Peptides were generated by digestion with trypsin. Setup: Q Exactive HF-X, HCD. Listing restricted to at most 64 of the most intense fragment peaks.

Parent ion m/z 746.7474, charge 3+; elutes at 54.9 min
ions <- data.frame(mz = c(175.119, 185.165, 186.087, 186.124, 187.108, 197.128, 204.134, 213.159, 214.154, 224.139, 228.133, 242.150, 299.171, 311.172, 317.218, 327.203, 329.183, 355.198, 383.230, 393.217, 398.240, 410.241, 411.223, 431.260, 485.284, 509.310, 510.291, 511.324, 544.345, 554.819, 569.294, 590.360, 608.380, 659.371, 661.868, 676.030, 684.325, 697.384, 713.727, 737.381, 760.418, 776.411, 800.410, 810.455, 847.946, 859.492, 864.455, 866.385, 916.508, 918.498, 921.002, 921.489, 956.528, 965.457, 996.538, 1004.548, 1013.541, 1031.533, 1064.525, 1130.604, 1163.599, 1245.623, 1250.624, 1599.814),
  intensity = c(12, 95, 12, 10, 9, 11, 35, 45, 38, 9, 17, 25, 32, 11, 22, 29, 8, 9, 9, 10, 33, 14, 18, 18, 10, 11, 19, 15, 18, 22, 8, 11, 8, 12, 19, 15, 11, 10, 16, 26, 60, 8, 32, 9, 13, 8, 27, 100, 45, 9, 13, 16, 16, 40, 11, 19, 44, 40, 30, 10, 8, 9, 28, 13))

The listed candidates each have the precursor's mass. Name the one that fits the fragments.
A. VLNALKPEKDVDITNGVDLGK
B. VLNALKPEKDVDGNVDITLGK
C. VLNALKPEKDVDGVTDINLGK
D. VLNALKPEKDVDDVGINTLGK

Option C. Matched b and y fragment ions: 18 for A, 19 for B, 24 for C and 18 for D.

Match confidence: almost certain, 99%
What each peak is: a2 at 185.165, int(NA) at 186.087, y2-H2O at 186.124, y2-NH3 at 187.108, y2 at 204.134, b2 at 213.159, int(LN) at 228.133, int(LNA) at 299.171, y3 at 317.218, b3 at 327.203, int(KPE) at 355.198, b4 at 398.240, y4 at 431.260, b5 at 511.324, y5 at 544.345, b10++ at 554.819, int(PEKDV) at 569.294, y6 at 659.371, b12++ at 661.868, y19+++ at 676.030, y20+++ at 713.727, y7 at 760.418, y15++ at 800.410, b16++ at 847.946, y8 at 859.492, y16++ at 864.455, y9 at 916.508, y17++ at 921.002, y18++ at 956.528, y19++ at 1013.541, y10 at 1031.533, y11 at 1130.604, y12 at 1245.623, y15 at 1599.814